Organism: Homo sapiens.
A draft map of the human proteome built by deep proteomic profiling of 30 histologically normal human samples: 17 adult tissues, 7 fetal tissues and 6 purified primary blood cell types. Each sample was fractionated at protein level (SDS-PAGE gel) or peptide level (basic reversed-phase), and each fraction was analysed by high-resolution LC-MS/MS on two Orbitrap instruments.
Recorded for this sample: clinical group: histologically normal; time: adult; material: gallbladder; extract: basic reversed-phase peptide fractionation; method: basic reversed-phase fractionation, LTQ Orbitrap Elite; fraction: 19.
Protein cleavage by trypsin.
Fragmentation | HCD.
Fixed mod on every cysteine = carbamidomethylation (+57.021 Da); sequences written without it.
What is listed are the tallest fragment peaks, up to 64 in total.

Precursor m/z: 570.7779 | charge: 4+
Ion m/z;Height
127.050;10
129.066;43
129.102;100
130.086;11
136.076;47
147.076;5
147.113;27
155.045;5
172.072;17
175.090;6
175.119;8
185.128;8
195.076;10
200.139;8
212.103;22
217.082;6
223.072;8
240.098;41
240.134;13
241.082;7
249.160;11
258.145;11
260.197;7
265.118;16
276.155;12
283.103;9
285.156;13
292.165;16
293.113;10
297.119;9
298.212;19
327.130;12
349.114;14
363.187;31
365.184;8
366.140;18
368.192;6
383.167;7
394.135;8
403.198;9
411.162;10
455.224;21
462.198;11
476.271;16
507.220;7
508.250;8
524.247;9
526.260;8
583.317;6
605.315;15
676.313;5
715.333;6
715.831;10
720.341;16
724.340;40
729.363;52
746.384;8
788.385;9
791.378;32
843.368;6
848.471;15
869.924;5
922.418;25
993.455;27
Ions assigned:
ion	m/z
y1+ +K	147.113
y2+ +E	276.155
y3+ +S	363.187
y4+ +L	476.271
y5+ +E	605.315
y6+ +D	720.341
y7+ +A	791.378
y8+ +M	922.418
y9+ +A	993.455
y13++	724.340
y14++ +K	788.385
y15++ +Y	869.924
y1-H2O+	129.102
y1-NH3+	130.086
y2-H2O+	258.145
y13-H2O++	715.333
y13-NH3++	715.831
b2-H2O+	240.098
b2-NH3+	241.082
b3-H2O+	297.119
b4-H2O+	411.162
b5-H2O+	524.247
GN internal	172.072
KA internal	200.139
SE internal	217.082
GNI internal	285.156
YK internal	292.165
PN(+0.98)N internal	327.130
KPN(+0.98)N internal	455.224
PN(+0.98)NKA internal	526.260
imm Y	136.076
Hits:
1. EQGNIYKPN(+0.98)NKAMADELSEK | 55%
2. EQGNIYKPNN(+0.98)KAMADELSEK | 45%
Too few site-determining ions to place the modification firmly.
Species: Homo sapiens